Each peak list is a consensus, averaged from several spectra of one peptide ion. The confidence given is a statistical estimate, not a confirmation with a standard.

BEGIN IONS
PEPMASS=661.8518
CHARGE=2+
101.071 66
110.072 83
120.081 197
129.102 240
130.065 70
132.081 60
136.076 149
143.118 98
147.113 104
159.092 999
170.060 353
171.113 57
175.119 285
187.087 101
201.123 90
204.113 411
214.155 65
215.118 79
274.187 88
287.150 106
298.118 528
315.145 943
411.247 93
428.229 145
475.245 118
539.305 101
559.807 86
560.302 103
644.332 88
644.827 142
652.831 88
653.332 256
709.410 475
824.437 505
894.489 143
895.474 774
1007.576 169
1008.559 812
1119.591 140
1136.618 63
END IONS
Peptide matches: {"WQIAN(deam)GIQHVR": 0.99}
Formula: C59H91N19O16 | Intensity explained: 71% | Bond coverage: 9 of 10 | Protein match: Cytosine deaminase (codA, P25524) | Position in protein: 111-121 | Species: Escherichia coli | Order taken from the database: G6-I7
Fragment annotation:
  101.07 imm(Q)
  110.07 imm(H)
  143.12 int(GI-CO)
  159.09 imm(W)
  171.11 int(GI)
  175.12 y1
  274.19 y2
  287.15 a2
  298.12 b2-NH3
  315.15 b2
  411.25 y3
  428.23 b3
  539.31 y4
  560.30 y10-NH3 2+
  653.33 prec-NH3 2+
  709.41 y6
  824.44 y7
  895.47 y8
  1008.56 y9
  1119.59 y10-NH3
  1136.62 y10

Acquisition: The sample was taken from Escherichia coli. MS2 fragmentation method: HCD.